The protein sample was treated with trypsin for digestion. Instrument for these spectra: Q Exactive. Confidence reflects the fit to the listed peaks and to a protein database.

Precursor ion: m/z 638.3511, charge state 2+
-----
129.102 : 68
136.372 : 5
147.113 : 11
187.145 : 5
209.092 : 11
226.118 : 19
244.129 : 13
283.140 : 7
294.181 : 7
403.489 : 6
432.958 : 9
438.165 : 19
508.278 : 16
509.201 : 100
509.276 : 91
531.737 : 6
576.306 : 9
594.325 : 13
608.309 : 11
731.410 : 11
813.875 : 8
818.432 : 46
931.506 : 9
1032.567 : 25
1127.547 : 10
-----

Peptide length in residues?
11 residues.

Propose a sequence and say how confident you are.
DKTISAEDRLK
ID confidence: almost certain, 99%

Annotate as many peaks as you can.
y1-H2O (129.102), y7 (818.432), y9 (1032.567), b2-H2O (226.118), y9-NH3++ (508.278), b2 (244.129), y1 (147.113), y6 (731.410), y8 (931.506)

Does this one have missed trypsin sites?
Missed after K2 and R9; count 2.

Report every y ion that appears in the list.
y1, y6, y7, y8 and y9.